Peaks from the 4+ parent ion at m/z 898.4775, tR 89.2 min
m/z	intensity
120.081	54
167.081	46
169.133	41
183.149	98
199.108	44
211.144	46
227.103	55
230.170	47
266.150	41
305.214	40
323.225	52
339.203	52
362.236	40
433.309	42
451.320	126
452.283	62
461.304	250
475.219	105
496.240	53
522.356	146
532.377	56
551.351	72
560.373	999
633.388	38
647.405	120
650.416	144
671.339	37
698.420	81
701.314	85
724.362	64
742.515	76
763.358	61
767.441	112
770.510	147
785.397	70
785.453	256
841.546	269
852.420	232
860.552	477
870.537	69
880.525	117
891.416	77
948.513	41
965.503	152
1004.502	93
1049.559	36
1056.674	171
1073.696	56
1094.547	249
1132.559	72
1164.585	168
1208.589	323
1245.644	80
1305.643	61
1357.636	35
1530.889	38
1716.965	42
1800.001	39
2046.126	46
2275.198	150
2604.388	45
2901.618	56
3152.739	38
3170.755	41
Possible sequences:
1) (tmtpro)-STC(cam)AQLENPSVETLPEPTFEPVPIQAK(tmtpro) (strong)
Modified residues: a TMTpro tag on the N-terminus, carbamidomethylation on C3 and a TMTpro tag on K27 | Precursor mass error: -0.7 ppm | Matched intensity: 37% | Backbone bonds with an ion: 12 of 26 | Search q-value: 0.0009 | Species: Rattus norvegicus | Precursor neutral mass: 3589.881 Da
Explained peaks: y5 = 860.552, b8 = 1208.589, b7 = 1094.547, b5 = 852.420, y7 = 1056.674, b6 = 965.503, y2 = 522.356, y3 = 650.416, y1 = 451.320, int. EPTF = 475.219, int. PEPTFE = 701.314, b4 = 724.362, b9 = 1305.643, F immonium = 120.081, int. PIQ = 339.203, y1-H2O = 433.309, tag ion = 305.214, y3-NH3 = 633.388, y11 = 1530.889, int. PTFEPV = 671.339
Apparently also in the isolation window: (tmtpro)-TLQWDTDPSVLQLQSDSELGR/3 at m/z 898.13, with b3 = 647.405, y7 = 763.358, y8 = 891.416, b5 = 948.513, y9 = 1004.502, b6 = 1049.559, y10 = 1132.559, b7 = 1164.585, y11 = 1245.644

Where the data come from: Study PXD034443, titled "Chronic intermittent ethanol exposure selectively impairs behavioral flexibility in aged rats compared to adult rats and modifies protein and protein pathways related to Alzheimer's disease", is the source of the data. The sample material stems from Rattus norvegicus. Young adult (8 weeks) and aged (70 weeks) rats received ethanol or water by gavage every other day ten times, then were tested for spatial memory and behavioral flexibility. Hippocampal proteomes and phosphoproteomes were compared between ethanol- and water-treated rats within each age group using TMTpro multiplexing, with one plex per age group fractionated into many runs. Recorded for this sample: material: hippocampus; time: young adult (8 weeks old at start); tmt mix: ethanol gavage and water gavage rats; fraction: 20. Digested with trypsin. MS instrument: Q Exactive HF.